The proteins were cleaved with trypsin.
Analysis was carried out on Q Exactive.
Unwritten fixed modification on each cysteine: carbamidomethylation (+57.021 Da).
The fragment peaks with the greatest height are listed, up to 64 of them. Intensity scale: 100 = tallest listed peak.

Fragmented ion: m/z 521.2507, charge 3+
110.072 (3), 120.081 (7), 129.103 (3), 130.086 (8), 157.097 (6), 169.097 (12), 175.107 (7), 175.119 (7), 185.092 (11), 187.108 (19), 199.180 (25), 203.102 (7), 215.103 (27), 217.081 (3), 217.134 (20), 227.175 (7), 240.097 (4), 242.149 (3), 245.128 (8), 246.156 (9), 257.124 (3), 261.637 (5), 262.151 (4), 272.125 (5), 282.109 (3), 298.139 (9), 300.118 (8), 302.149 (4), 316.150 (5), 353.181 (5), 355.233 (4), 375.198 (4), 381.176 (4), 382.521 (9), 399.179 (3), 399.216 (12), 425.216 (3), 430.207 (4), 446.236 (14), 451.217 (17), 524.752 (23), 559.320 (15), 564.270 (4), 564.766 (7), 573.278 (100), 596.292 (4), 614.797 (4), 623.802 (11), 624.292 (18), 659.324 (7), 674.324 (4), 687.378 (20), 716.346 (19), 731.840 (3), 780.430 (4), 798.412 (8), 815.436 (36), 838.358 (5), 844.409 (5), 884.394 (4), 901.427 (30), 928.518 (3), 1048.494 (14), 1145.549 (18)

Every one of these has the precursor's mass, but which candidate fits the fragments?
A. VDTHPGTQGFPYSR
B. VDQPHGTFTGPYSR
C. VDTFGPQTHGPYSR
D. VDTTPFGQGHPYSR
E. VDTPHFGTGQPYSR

D, namely VDTTPFGQGHPYSR. The b and y ion matches total 9 for A, 7 for B, 10 for C, 18 for D and 9 for E.

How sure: 99%
Labelled peaks: 110.072 = imm. H; 120.081 = imm. F; 175.107 = internal TT-CO; 175.119 = y1; 185.092 = internal TT-H2O; 187.108 = a2; 203.102 = internal TT; 215.103 = b2; 217.081 = internal DT; 217.134 = internal PF-CO; 245.128 = internal PF; 261.637 = y4 2+; 262.151 = y2; 298.139 = b3-H2O; 302.149 = internal PFG; 316.150 = b3; 425.216 = y3; 430.207 = internal PFGQ; 451.217 = y8 2+; 524.752 = y9 2+; 564.270 = y10-H2O 2+; 564.766 = y10-NH3 2+; 573.278 = y10 2+; 614.797 = y11-H2O 2+; 623.802 = y11 2+; 624.292 = internal PFGQGH; 659.324 = y5; 674.324 = y12 2+; 716.346 = y6; 731.840 = y13 2+; 844.409 = y7; 884.394 = y8-NH3; 901.427 = y8; 1048.494 = y9; 1145.549 = y10
Looks chimeric with: IIQQIAEAR/2 at m/z 521.31, with 227.175 = b2; 246.156 = y2; 355.233 = b3; 375.198 = y3; 446.236 = y4; 559.320 = y5; 687.378 = y6; 815.436 = y7; 928.518 = y8